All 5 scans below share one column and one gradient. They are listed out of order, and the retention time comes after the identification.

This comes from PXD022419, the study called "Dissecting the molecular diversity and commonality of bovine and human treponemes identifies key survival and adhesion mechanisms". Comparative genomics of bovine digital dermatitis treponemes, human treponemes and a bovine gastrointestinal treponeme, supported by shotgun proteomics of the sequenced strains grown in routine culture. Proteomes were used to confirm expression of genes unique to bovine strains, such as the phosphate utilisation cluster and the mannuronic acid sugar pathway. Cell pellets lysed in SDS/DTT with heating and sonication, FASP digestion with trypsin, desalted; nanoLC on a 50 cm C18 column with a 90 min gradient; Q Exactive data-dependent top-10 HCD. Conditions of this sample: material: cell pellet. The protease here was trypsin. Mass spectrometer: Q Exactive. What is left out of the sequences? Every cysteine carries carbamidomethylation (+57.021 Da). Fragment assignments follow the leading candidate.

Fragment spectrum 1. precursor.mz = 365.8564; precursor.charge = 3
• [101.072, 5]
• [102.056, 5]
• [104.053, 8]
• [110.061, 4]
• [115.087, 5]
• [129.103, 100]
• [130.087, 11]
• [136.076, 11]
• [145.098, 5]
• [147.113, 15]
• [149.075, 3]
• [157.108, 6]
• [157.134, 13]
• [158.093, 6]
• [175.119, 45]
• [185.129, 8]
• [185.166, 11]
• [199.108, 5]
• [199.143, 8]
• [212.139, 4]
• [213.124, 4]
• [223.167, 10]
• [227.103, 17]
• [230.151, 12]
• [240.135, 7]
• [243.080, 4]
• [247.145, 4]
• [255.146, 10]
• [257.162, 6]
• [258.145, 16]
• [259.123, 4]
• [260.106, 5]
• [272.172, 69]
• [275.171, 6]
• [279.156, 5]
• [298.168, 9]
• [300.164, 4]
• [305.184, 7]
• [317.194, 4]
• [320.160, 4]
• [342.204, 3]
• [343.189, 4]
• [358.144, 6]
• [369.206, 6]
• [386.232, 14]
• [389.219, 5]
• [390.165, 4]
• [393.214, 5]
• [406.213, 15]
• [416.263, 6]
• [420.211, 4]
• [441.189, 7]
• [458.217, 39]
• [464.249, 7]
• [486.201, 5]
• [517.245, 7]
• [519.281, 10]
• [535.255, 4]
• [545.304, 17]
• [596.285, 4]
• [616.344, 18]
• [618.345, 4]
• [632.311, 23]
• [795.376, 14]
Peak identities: 147.113 -> y1 +K; 275.171 -> y2 +Q; 406.213 -> y3 +M; 535.255 -> y4 +E; 632.311 -> y5 +P; 795.376 -> y6 +Y; 464.249 -> b4; 129.103 -> y1-H2O; 130.087 -> y1-NH3; 257.162 -> y2-H2O; 258.145 -> y2-NH3; 517.245 -> y4-H2O; 259.123 -> y4-H2O^2; 145.098 -> a2; 358.144 -> internal PEM; 389.219 -> internal KYP; 390.165 -> internal YPE; 393.214 -> internal TKY; 486.201 -> internal PEMQ; 101.072 -> Q immonium; 102.056 -> E immonium; 104.053 -> M immonium; 136.076 -> Y immonium
Possible peptides:
- ATKYPEMQK (prob. 99%)
Another precursor seems to contribute: IAEVAAR, charge 2, m/z 365.22; its peaks: 175.119 -> y1; 185.129 -> b2; 317.194 -> y3; 416.263 -> y4; 545.304 -> y5; 616.344 -> y6
Retention time: 19.8 min

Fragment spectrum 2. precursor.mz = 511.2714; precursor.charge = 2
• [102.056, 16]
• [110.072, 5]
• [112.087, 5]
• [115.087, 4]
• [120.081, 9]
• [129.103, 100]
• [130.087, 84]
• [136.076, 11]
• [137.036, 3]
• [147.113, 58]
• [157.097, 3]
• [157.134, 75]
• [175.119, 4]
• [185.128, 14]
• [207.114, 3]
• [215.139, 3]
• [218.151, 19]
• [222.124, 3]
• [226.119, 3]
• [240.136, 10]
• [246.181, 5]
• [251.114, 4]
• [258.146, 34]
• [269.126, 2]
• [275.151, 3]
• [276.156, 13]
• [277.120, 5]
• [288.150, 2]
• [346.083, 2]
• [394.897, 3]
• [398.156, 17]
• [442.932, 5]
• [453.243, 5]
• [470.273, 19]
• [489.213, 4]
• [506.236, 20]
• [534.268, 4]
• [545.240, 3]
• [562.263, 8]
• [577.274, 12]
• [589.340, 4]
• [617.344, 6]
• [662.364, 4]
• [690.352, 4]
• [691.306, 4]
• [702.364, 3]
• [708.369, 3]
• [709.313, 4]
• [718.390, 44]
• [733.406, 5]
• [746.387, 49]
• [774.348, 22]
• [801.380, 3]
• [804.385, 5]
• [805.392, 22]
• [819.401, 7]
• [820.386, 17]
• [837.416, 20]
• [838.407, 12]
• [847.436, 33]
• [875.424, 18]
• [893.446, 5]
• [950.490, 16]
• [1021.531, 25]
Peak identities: 147.113 -> y1 +K; 276.156 -> y2 +E; 708.369 -> y5 +RFE; 837.416 -> y6 +E; 950.490 -> y7 +L; 185.128 -> b2 +AL; 470.273 -> b4 +ER; 617.344 -> b5 +F; 746.387 -> b6 +E; 875.424 -> b7 +E; 129.103 -> y1-H2O; 130.087 -> y1-NH3; 258.146 -> y2-H2O; 690.352 -> y5-H2O; 819.401 -> y6-H2O; 820.386 -> y6-NH3; 453.243 -> b4-NH3; 157.134 -> a2; 718.390 -> a6; 847.436 -> a7; 1021.531 -> precursor; 277.120 -> internal FE; 562.263 -> internal ERFE; 102.056 -> E immonium; 112.087 -> R-NH3 immonium; 120.081 -> F immonium
Possible peptides:
- ALERFEEK (prob. 99%)
Retention time: 23.7 min

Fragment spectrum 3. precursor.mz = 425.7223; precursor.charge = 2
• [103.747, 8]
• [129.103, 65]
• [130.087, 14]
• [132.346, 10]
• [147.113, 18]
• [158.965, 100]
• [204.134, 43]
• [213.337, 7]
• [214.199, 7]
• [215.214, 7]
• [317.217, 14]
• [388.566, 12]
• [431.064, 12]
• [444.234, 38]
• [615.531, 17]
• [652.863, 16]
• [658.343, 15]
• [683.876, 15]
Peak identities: 147.113 -> y1 +K; 204.134 -> y2 +G; 317.217 -> y3 +I; 129.103 -> y1-H2O; 130.087 -> y1-NH3; 658.343 -> y6-CH4SO
Possible peptides:
- KM[+15.9949]EEIGK (prob. 98%)
Retention time: 13.0 min

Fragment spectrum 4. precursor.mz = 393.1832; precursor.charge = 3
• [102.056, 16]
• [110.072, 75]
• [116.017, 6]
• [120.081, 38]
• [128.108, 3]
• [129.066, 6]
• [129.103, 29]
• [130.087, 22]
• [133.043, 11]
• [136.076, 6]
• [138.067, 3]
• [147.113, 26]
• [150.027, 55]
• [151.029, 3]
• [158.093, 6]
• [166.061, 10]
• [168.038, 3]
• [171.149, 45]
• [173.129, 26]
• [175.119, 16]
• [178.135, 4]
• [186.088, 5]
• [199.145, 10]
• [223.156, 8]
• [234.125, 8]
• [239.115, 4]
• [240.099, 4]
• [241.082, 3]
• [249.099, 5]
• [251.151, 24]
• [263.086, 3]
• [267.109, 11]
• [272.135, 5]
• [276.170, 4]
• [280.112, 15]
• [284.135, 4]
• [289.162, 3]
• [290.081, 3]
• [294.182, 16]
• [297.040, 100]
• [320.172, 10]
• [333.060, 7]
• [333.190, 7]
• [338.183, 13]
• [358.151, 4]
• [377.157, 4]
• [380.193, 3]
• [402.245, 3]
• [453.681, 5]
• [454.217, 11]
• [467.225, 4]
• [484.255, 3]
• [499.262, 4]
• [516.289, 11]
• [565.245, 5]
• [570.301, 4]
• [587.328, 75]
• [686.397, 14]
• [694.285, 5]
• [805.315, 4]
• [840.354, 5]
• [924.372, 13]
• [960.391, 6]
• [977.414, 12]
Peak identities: 147.113 -> y1 +K; 294.182 -> y2 +F; 454.217 -> y3 +C; 840.354 -> y6 +EQE; 977.414 -> y7 +H; 338.183 -> b3 +SLH; 467.225 -> b4 +E; 129.103 -> y1-H2O; 130.087 -> y1-NH3; 276.170 -> y2-H2O; 565.245 -> y4-H2O; 694.285 -> y5-NH3; 960.391 -> y7-NH3; 320.172 -> b3-H2O; 173.129 -> a2; 380.193 -> internal LHE; 102.056 -> E immonium; 110.072 -> H immonium; 120.081 -> F immonium; 133.043 -> C(cam) immonium
Possible peptides:
- SLHEQECFK (prob. 99%)
Another precursor seems to contribute: VVANLNR, charge 2, m/z 393.24; its peaks: 175.119 -> y1; 199.145 -> b2; 289.162 -> y2; 402.245 -> y3; 516.289 -> y4; 587.328 -> y5; 686.397 -> y6
Retention time: 21.7 min

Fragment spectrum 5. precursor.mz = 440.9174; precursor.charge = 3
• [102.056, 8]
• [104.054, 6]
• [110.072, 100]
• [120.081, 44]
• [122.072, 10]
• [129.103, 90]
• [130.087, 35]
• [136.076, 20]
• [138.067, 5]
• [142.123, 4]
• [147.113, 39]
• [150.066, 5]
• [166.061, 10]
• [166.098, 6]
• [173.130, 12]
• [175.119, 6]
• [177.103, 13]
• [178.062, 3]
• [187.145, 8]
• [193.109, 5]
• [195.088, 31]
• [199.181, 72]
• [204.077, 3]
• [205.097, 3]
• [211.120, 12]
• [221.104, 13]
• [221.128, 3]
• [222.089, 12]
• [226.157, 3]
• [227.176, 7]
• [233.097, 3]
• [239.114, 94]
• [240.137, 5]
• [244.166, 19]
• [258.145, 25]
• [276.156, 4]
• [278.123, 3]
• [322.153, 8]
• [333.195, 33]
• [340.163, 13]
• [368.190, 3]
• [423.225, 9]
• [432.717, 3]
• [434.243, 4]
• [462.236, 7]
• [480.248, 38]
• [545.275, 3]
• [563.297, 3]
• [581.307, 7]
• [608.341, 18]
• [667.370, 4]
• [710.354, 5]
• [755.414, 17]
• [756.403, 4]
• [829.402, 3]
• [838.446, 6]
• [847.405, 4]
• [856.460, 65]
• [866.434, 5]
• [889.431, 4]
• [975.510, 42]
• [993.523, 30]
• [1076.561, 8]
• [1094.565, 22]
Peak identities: 147.113 -> y1 +K; 276.156 -> y2 +E; 423.225 -> y3 +F; 480.248 -> y4 +G; 608.341 -> y5 +K; 755.414 -> y6 +F; 856.460 -> y7 +T; 993.523 -> y8 +H; 1094.565 -> y9 +T; 227.176 -> b2 +LI; 129.103 -> y1-H2O; 130.087 -> y1-NH3; 258.145 -> y2-H2O; 462.236 -> y4-H2O; 838.446 -> y7-H2O; 975.510 -> y8-H2O; 1076.561 -> y9-H2O; 199.181 -> a2; 177.103 -> internal GF-CO; 205.097 -> internal GF; 211.120 -> internal TH-CO; 221.104 -> internal TH-H2O; 239.114 -> internal TH; 322.153 -> internal THT-H2O; 333.195 -> internal FKG; 340.163 -> internal THT; 434.243 -> internal TFKG; 102.056 -> E immonium; 110.072 -> H immonium; 120.081 -> F immonium
Possible peptides:
- LITHTFKGFEK (prob. 99%)
Retention time: 33.0 min